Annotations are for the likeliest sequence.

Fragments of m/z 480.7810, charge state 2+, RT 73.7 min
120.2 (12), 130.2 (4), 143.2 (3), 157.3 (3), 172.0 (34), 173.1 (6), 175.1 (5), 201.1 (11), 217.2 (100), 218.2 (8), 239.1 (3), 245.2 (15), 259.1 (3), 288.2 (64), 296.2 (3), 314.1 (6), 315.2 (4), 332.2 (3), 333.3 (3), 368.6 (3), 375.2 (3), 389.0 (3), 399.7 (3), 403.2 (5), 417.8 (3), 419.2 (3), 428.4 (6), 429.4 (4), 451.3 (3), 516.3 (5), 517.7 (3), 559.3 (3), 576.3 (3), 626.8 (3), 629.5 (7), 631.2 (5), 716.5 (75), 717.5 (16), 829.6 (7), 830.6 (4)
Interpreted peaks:
m/z 175.1: y1 +R
m/z 288.2: y2 +I
m/z 403.2: y3 +D
m/z 516.3: y4 +L
m/z 629.5: y5 +L
m/z 716.5: y6 +S
m/z 829.6: y7 +I
m/z 245.2: b2 +MI
m/z 332.2: b3 +S
m/z 314.1: b3-18
m/z 217.2: a2
m/z 717.5: y6 13C
m/z 830.6: y7 13C
Best hit: MISLLDIR
Estimated confidence: firm
Modified residues: none | Theoretical neutral mass: 959.5474 Da | Bond coverage: 7 of 7 | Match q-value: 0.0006 | Observed mass: 959.547 Da | Stretches of unproven order: none

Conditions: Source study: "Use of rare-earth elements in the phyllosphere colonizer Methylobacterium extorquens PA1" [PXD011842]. Sample from Methylorubrum extorquens PA1. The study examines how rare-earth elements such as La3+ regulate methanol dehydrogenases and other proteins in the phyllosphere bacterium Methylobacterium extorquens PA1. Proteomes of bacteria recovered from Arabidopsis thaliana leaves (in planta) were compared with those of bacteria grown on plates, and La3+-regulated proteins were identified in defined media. Sample conditions: strain: PA1; material: bacterial cells. The digestion used trypsin. The spectra come from Orbitrap Fusion, and fragmentation was by HCD. MS2 resolution: low (0.5 m/z tolerance).